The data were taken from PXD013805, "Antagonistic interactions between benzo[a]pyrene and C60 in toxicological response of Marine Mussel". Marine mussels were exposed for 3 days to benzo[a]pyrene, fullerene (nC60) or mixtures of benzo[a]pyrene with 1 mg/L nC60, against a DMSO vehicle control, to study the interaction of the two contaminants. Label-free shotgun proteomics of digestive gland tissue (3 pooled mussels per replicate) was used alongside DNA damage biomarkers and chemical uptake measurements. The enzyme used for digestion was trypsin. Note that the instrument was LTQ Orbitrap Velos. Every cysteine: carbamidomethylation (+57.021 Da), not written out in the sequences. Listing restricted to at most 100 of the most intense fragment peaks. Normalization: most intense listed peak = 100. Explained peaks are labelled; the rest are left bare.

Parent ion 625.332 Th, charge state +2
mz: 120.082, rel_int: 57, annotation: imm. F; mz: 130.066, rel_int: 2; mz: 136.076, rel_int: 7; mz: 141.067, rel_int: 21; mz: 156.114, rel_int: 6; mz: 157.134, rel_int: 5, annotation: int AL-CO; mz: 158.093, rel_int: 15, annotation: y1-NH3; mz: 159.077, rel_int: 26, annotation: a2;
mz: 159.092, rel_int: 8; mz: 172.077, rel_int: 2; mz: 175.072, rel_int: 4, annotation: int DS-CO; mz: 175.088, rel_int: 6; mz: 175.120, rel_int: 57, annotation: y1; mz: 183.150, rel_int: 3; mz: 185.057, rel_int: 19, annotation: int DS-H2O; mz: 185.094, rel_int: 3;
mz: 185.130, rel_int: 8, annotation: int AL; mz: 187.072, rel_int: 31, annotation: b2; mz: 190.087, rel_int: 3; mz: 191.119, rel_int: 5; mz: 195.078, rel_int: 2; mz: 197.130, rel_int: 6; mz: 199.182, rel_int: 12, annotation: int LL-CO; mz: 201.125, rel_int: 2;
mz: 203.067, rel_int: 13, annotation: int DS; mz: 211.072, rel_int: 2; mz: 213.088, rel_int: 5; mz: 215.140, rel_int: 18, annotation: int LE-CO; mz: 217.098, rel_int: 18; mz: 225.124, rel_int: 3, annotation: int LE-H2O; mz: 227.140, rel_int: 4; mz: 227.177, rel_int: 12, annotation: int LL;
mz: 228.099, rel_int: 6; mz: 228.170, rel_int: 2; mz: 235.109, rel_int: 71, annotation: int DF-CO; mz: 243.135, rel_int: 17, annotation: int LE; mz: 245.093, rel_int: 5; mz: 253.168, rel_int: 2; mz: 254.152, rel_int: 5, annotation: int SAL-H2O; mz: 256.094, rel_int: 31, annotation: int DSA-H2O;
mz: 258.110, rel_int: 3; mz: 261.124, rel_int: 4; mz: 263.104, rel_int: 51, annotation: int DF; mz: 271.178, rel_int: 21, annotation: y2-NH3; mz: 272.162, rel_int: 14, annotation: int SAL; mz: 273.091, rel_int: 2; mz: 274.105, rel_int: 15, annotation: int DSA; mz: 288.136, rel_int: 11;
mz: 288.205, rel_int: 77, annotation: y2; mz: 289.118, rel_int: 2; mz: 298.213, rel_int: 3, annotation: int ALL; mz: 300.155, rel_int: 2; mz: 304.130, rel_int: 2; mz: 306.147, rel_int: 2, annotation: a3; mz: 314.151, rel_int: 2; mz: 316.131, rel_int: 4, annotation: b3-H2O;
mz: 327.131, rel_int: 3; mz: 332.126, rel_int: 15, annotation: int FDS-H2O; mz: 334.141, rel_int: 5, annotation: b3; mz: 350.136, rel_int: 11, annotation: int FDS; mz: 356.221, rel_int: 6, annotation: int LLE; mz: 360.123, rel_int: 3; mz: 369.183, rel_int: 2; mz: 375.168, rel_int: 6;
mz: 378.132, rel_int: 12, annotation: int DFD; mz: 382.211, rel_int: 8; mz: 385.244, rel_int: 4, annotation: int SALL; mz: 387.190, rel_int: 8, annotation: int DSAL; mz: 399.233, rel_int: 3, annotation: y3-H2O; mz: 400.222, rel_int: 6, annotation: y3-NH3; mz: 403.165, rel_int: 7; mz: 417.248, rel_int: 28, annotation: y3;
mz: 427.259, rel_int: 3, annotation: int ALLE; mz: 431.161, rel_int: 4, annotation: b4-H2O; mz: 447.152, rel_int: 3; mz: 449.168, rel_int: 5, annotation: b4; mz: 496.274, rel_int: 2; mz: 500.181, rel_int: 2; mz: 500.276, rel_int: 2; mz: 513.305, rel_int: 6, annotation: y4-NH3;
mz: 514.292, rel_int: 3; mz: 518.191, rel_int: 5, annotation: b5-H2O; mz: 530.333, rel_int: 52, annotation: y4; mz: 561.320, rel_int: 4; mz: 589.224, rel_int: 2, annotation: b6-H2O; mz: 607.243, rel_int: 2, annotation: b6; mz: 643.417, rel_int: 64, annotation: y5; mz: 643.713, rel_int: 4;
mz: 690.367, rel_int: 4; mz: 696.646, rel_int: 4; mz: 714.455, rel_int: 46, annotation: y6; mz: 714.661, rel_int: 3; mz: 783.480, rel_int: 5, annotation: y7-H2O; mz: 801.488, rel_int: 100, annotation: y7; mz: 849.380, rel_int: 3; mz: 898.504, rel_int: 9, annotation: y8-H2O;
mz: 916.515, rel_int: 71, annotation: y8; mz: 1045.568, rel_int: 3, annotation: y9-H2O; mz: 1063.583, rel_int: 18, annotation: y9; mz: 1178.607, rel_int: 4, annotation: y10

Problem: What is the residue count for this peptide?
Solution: Peptide length = 11 residues.

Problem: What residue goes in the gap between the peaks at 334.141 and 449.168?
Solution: It works out to 115.027, which fits aspartate (D) (residue mass 115.027).

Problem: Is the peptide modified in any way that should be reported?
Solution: The answer is no.

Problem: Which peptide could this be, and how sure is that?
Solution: ADFDSALLELR
Confidence: very high

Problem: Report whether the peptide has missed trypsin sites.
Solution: The peptide contains none.

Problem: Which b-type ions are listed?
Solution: b2, b3, b4 and b6.

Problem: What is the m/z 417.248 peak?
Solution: The peak at m/z 417.248 belongs to y3, i.e. the last 3 residues (ELR), charge 1+.

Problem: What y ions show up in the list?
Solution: y1, y2, y3, y4, y5, y6, y7, y8, y9 and y10.